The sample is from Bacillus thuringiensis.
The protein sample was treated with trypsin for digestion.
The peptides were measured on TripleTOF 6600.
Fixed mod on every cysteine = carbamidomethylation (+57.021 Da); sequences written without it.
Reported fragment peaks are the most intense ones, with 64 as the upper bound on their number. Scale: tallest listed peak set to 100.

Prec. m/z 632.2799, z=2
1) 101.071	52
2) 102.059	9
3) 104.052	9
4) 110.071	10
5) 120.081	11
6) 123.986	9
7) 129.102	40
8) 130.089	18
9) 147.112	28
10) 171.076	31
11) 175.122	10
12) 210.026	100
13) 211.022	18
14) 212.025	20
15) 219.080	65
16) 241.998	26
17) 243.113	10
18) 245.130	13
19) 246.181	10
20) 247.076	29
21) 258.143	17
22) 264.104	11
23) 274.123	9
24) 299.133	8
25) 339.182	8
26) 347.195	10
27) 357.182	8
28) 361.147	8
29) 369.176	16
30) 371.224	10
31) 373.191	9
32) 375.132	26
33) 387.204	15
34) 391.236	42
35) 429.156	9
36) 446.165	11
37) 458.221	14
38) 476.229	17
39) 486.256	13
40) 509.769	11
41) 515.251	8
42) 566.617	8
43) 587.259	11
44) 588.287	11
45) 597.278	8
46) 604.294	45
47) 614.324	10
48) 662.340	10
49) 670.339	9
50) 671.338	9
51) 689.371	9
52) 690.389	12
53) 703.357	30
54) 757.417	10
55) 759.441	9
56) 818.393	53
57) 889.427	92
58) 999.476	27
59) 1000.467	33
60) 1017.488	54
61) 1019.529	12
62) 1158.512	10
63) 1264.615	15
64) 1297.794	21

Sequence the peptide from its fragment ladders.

A neutral mass of 1262.545 Da follows from the precursor at m/z 632.2799 with charge 2+.

Reading from the C-terminal end, the y series starts at water plus a proton (19.018):
y1 147.112: +128.094 = K
y3 347.195: +200.083 = maybe A + E; order not shown
y4 476.229: +129.034 = E
y5 604.294: +128.065 = Q
y6 703.357: +99.063 = V
y7 818.393: +115.036 = D
y8 889.427: +71.034 = A
y9 1017.488: +128.061 = Q
Step from the final y ion to the whole peptide (MH+): 246.06 = maybe D + M; order not shown

In the b series, reading runs from the N-terminus and begins at a proton (1.007):
b2 247.076: +246.069 = maybe D + M; order not shown
b3 375.132: +128.056 = Q
b4 446.165: +71.033 = A

Combined: [gap 246.069]QADVQE[gap 200.083]K. These steps give only the mass of each gap.

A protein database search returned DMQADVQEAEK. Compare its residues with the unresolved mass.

246.069: DM, 246.067 by calculation
200.083: AE, 200.080 by calculation
The peptide's calculated mass is 1262.545 Da.

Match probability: 0.99
Assigned peaks: 101.07 is imm. Q; 104.05 is imm. M; 129.10 is y1-H2O; 147.11 is y1; 219.08 is a2; 247.08 is b2; 258.14 is y2-H2O; 347.20 is y3; 375.13 is b3; 446.17 is b4; 458.22 is y4-H2O; 476.23 is y4; 587.26 is y5-NH3; 604.29 is y5; 703.36 is y6; 818.39 is y7; 889.43 is y8; 999.48 is y9-H2O; 1000.47 is y9-NH3; 1017.49 is y9